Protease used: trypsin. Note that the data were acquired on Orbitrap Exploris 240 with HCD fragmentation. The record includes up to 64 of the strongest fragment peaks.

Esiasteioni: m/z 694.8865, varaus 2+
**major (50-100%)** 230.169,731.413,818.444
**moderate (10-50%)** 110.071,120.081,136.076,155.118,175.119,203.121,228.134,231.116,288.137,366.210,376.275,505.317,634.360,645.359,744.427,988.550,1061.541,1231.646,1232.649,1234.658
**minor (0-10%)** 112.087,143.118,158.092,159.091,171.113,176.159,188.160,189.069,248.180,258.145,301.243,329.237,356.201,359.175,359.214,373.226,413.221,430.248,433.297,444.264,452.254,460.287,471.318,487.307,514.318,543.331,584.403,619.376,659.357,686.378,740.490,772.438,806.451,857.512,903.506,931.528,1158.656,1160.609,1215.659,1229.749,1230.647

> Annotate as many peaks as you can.
internal GL-CO (143.118) | internal GL (171.113) | internal MG (189.069) | a2 (203.121) | internal GLG (228.134) | tag ion (230.169) | b2 (231.116) | internal GLS (258.145) | b3 (288.137) | internal MGLG (359.175) | y1 (376.275) | y2-H2O (487.307) | y2 (505.317) | y3 (634.360) | precursor-NH3++ (686.378) | y4 (731.413) | y5 (818.444) | y6 (931.528) | y7 (988.550) | y9 (1158.656)

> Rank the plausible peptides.
VMGLGLSPEEK(+229.16)
Probability correct: 99%

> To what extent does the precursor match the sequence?
Theoretical m/z 694.8865; mass error 0.0 ppm.

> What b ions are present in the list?
b2 and b3.

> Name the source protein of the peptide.
Apoptosis-inducing factor 1, mitochondrial (Aifm1, Q9Z0X1), residues 98 to 108.